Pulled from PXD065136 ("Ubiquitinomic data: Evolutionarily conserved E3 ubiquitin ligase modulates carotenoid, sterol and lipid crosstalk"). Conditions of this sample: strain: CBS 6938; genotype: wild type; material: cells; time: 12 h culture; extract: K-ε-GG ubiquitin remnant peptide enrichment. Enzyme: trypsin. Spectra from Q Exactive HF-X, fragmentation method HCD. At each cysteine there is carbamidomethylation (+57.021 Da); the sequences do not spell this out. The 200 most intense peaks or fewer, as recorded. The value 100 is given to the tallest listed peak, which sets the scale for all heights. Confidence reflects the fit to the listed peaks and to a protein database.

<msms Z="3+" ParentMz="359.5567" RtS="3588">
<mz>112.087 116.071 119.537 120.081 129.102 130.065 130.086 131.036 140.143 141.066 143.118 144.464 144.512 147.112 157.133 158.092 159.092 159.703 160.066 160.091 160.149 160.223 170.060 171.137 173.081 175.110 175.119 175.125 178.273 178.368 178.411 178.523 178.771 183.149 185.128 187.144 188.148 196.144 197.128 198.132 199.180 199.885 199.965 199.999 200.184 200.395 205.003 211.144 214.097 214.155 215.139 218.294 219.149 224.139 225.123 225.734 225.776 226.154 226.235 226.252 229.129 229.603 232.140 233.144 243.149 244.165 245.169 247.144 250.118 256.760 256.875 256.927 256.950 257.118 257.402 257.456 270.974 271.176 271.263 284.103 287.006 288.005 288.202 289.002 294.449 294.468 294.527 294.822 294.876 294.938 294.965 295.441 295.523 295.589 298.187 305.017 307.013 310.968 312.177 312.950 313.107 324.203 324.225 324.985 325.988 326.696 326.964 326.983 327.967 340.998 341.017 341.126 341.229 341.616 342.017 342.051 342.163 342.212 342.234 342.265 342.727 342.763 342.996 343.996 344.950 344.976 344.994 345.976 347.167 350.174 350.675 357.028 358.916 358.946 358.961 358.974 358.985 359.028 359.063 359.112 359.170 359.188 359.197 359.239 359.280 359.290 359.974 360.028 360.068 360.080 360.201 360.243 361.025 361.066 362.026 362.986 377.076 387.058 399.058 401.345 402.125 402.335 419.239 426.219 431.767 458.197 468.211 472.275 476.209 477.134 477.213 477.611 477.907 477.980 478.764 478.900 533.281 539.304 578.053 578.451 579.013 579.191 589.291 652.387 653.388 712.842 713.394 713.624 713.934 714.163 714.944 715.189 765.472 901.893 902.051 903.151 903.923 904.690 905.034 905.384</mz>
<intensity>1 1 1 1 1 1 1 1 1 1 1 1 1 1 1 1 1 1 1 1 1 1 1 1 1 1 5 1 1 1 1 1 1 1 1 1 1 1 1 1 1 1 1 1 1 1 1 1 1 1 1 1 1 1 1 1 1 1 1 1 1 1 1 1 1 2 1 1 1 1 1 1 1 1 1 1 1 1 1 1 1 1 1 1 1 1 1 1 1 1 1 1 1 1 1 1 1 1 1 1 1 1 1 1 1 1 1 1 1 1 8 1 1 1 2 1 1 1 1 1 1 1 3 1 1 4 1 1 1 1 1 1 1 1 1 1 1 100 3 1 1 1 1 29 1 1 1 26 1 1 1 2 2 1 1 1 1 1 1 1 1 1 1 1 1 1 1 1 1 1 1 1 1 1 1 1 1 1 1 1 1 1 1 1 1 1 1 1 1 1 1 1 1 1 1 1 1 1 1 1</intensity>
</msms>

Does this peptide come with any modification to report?
No.

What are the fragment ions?
mz,ion
175.119,y1
312.177,y2
426.219,y3
539.304,y4
652.387,y5
326.696,y5++
431.767,y7++
215.139,b2
158.092,y1-NH3
197.128,b2-H2O
187.144,a2
112.087,imm(R-NH3)
188.148,a2 isotope
198.132,b2-H2O isotope
653.388,y5 isotope

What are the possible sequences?
TLPILLNHR
Confidence: 98%